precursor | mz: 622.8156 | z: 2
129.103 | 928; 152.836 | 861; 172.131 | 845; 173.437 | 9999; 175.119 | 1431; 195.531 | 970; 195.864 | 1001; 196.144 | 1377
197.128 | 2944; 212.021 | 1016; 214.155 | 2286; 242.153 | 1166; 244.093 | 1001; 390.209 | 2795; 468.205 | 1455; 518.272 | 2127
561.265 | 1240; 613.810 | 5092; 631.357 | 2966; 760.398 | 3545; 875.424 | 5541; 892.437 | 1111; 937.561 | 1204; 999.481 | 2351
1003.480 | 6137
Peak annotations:
175.119 → y1+
390.209 → y3+
518.272 → y4+
631.357 → y5+
760.398 → y6+
875.424 → y7+
1003.480 → y8+
242.153 → b2+
468.205 → b4-NH3+
214.155 → a2+
613.810 → prec-H2O++
244.093 → int(QD)
Putative IDs:
* QLQDELQSQR | 99%
Monoisotopic mass: 1243.6157 Da | Precursor mass error: +0.8 ppm | Intensity explained: 58% | Source protein: Ankycorbin (Rai14, Q9EP71) | Observed mass: 1243.617 Da | Order taken from the database: Q1-L2, S8-Q9

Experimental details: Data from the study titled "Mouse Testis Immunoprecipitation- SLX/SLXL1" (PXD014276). Sampled organism(s): Mus musculus. The proteins underwent trypsin digestion. Fragment ions were generated by HCD.